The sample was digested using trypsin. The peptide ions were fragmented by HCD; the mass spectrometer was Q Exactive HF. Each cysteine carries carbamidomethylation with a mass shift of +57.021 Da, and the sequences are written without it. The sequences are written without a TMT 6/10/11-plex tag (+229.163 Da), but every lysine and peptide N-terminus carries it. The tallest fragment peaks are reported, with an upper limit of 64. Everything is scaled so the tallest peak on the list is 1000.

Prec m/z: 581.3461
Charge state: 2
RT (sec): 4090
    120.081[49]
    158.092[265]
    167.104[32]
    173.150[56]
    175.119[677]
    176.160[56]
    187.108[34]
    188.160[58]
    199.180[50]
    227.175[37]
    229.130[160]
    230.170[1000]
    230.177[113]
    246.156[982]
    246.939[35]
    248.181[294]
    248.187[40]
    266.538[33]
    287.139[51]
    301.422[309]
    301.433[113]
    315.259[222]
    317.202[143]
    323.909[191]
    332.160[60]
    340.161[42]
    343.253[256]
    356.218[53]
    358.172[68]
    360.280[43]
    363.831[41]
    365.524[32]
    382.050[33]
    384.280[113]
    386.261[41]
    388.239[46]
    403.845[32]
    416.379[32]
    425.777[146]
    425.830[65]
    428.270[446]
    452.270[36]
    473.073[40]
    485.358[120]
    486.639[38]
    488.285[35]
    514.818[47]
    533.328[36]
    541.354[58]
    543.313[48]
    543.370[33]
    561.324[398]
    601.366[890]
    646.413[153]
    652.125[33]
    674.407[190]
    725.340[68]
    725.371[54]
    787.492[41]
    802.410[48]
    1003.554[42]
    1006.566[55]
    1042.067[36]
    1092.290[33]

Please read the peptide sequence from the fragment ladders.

Given a precursor m/z of 581.3461 and a charge of 2+, the neutral mass equals 1160.678 Da.

y ladder from the C-terminus, baseline water + proton = 19.018:
y1 175.119: +156.101 = R
y2 246.156: +71.037 = A
y4 488.285: +242.129 = a mass that would fit E + L/I
y5 601.366: +113.081 = L/I
From the last y ion to the intact peptide (MH+): 560.32 = a gap, not read here

b series read N-terminus first; origin at a proton (1.007):
b1 343.253: +342.246 = L/I with the terminal +229.16
b? 561.324: +218.071 = a mass that would fit A + M(+15.99), or M + S
b? 674.407: +113.083 = L/I
b? 787.492: +113.085 = L/I
From the end of the b ladder to the whole peptide (MH+, less water): 356.18 = a gap, not read here

Joining the ladders at b 787.492 and y 246.156: 129.04 = E

The steps fix L[gap 218.071]LLEAR, where a mass stands for residues that they leave open. L = Leu or Ile.

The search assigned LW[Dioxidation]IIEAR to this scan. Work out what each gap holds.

W[Dioxidation] accounts for the 218.071 gap (calc. 218.069).
Whole peptide: calculated 1160.676 Da, measured 1160.678.

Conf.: fairly high
Peaks accounted for: 158.092 -> y1-NH3 | 175.119 -> y1 | 199.180 -> internal-II-CO | 227.175 -> internal-II | 229.130 -> y2-NH3 | 230.170 -> whole tag | 246.156 -> y2 | 315.259 -> a1 | 332.160 -> internal-W[Dioxidation]I | 343.253 -> b1 | 356.218 -> internal-IIE | 358.172 -> y3-NH3 | 488.285 -> y4 | 533.328 -> a2 | 543.313 -> b2-H2O | 561.324 -> b2 | 601.366 -> y5 | 646.413 -> a3 | 674.407 -> b3 | 787.492 -> b4 | 802.410 -> y6-NH3